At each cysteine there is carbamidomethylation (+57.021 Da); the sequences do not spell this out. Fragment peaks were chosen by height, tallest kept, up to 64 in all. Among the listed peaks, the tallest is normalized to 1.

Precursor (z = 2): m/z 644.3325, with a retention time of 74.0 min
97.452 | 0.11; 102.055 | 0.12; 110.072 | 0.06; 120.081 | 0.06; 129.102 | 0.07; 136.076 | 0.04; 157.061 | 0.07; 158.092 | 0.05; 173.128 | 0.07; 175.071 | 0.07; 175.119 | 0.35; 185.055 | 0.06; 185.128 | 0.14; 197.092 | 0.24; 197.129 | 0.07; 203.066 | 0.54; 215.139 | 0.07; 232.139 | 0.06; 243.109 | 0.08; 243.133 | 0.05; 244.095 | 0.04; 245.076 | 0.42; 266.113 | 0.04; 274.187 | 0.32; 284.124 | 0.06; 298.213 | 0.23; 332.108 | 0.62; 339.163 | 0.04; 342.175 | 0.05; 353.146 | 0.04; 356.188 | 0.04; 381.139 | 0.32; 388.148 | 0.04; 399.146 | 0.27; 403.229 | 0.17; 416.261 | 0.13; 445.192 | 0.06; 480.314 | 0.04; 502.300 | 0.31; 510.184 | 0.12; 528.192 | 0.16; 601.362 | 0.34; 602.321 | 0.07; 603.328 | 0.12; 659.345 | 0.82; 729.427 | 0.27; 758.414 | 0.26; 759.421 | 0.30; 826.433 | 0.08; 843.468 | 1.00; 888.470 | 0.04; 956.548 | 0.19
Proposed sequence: SDEINQVVEVR, probability 0.99
Elemental formula: C53H90N16O21
Calculated mass: 1286.6466 Da
Matched intensity: 56%
Backbone bonds with an ion: 9 of 10
Observed mass: 1286.650 Da
Stretches of unproven order: S1-D2
Annotation: y1 (175.119) | y2 (274.187) | y3 (403.229) | y4 (502.300) | y5 (601.362) | y6 (729.427) | y7 (843.468) | y8 (956.548) | b2 (203.066) | b3 (332.108) | b4 (445.192) | y1-NH3 (158.092) | y7-NH3 (826.433) | b2-H2O (185.055) | a2 (175.071) | internal EI-CO (215.139) | internal NQ (243.109) | internal EI (243.133) | internal DE (245.076) | internal NQV (342.175) | E immonium (102.055)

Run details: Digest: trypsin. Acquisition instrument: Q Exactive Plus.